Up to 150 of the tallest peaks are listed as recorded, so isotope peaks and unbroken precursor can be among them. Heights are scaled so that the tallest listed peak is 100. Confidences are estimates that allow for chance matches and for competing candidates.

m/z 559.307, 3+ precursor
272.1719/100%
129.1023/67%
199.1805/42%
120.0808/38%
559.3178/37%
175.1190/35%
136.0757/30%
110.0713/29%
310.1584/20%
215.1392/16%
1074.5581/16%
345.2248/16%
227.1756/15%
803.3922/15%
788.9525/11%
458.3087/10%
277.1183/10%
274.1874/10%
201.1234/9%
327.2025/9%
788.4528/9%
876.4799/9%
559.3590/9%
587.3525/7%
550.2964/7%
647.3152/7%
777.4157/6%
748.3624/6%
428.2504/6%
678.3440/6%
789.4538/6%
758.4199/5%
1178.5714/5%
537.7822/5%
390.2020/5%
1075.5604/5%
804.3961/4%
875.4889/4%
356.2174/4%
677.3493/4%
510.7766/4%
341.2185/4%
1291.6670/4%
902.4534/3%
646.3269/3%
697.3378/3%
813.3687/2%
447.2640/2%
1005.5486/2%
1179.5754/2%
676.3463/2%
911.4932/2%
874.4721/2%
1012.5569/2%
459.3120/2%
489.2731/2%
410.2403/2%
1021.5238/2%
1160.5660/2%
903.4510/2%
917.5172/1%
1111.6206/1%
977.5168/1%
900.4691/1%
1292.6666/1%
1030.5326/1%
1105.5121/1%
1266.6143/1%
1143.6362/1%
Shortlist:
#1 IIEFVPTKTPYDPR, 99%
PTMs: none
Molecular formula: C79H122N18O22
Theoretical neutral mass: 1674.8981 Da
Protein: Acetyl-CoA carboxylase 1 (ACACA, Q13085)
Protein's organism: Homo sapiens
Peak annotations:
120.0808 immonium F
136.0757 immonium Y
175.1190 y1
199.1805 a2
227.1756 b2
272.1719 y2
277.1183 int EF
327.2025 int PTK
356.2174 b3
390.2020 int IEF
428.2504 int PTKT
489.2731 int IEFV
537.7822 y9^2
647.3152 y5
748.3624 y6
1074.5581 y9
1075.5604 y9 M+1

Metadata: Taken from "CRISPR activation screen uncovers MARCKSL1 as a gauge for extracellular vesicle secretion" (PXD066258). The origin of the sample is Homo sapiens. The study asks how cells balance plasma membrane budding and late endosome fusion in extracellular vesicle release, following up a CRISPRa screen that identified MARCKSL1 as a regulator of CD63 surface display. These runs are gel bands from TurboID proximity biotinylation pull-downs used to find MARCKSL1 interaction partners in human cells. Proteolysis was carried out with trypsin. Fragmentation was done with HCD.